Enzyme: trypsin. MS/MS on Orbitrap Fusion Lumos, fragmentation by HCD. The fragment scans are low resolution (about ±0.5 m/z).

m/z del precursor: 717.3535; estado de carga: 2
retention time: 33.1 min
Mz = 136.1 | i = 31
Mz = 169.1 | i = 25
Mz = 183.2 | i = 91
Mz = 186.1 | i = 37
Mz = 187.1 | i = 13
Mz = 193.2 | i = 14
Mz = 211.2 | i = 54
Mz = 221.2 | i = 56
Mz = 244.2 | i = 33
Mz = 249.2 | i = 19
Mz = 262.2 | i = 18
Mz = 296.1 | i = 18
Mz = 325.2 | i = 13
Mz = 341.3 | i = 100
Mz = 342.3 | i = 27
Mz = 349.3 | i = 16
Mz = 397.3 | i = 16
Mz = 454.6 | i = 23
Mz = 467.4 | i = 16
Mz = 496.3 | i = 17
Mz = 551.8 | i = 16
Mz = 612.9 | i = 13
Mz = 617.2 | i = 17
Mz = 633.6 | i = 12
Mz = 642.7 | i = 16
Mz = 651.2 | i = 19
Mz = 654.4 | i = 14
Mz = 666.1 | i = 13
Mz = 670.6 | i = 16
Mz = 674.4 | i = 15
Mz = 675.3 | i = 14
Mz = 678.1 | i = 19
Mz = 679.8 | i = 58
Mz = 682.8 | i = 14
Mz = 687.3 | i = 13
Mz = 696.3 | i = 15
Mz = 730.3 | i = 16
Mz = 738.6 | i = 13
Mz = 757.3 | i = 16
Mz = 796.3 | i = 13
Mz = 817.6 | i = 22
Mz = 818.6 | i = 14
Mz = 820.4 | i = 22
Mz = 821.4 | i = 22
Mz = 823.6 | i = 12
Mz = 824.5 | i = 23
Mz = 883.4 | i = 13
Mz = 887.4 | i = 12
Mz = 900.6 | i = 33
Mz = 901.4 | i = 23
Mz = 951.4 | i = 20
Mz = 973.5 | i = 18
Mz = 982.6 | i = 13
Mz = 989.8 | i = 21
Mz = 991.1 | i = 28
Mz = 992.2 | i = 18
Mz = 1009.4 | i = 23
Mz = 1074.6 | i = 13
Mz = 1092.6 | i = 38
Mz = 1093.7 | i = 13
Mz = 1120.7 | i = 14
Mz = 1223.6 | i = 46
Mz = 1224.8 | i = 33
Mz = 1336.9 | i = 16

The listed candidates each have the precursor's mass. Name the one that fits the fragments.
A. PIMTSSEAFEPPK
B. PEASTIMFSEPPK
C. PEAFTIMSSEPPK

Answer A: PIMTSSEAFEPPK. Number of matched b and y ions: 10 for A, 5 for B and 5 for C.

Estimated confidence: 0.99
Ions assigned: 183.2 is a2, 193.2 is b2-H2O, 211.2 is b2, 244.2 is y2, 341.3 is y3, 496.3 is y9(2+), 617.2 is b6 or y5, 817.6 is y7 or b8, 887.4 is y8-NH3, 973.5 is y9-H2O, 1074.6 is y10-H2O, 1092.6 is y10, 1093.7 is y10 13C, 1223.6 is y11, 1224.8 is y11 13C, 1336.9 is y12